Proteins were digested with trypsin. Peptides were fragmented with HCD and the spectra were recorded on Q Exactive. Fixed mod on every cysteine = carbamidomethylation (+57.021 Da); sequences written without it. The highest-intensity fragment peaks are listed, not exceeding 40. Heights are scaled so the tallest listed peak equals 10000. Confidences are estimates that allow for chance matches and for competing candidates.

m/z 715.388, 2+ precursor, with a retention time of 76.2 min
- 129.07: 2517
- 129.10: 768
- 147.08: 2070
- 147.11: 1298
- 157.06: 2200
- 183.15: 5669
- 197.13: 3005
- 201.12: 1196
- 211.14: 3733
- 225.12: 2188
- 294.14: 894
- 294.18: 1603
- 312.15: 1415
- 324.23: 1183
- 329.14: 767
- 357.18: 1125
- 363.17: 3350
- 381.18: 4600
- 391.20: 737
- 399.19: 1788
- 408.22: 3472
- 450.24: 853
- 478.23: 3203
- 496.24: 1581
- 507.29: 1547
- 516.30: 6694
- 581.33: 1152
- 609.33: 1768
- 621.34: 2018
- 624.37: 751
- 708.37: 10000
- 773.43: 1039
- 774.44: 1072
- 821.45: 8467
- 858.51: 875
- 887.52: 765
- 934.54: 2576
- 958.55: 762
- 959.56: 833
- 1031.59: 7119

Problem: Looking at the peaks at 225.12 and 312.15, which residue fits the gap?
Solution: Taking the difference yields 87.03, in agreement with serine (S), residue mass 87.03.

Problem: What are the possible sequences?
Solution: (pyro)-QISSPLLSNVNFK
ID confidence: 0.99
Alternatives: none in contention

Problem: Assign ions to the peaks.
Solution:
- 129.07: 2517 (unassigned)
- 129.10: 768 (y1-H2O)
- 147.08: 2070 (unassigned)
- 147.11: 1298 (y1)
- 157.06: 2200 (unassigned)
- 183.15: 5669 (int PL-CO)
- 197.13: 3005 (a2)
- 201.12: 1196 (int IS)
- 211.14: 3733 (int PL)
- 225.12: 2188 (b2)
- 294.14: 894 (b3-H2O)
- 294.18: 1603 (y2)
- 312.15: 1415 (b3)
- 324.23: 1183 (int PLL)
- 329.14: 767 (unassigned)
- 357.18: 1125 (unassigned)
- 363.17: 3350 (unassigned)
- 381.18: 4600 (b4-H2O)
- 391.20: 737 (y3-NH3)
- 399.19: 1788 (b4)
- 408.22: 3472 (y3)
- 450.24: 853 (unassigned)
- 478.23: 3203 (b5-H2O)
- 496.24: 1581 (b5)
- 507.29: 1547 (y4)
- 516.30: 6694 (y9++)
- 581.33: 1152 (a6)
- 609.33: 1768 (b6)
- 621.34: 2018 (y5)
- 624.37: 751 (int PLLSNV)
- 708.37: 10000 (y6)
- 773.43: 1039 (unassigned)
- 774.44: 1072 (unassigned)
- 821.45: 8467 (y7)
- 858.51: 875 (unassigned)
- 887.52: 765 (unassigned)
- 934.54: 2576 (y8)
- 958.55: 762 (unassigned)
- 959.56: 833 (unassigned)
- 1031.59: 7119 (y9)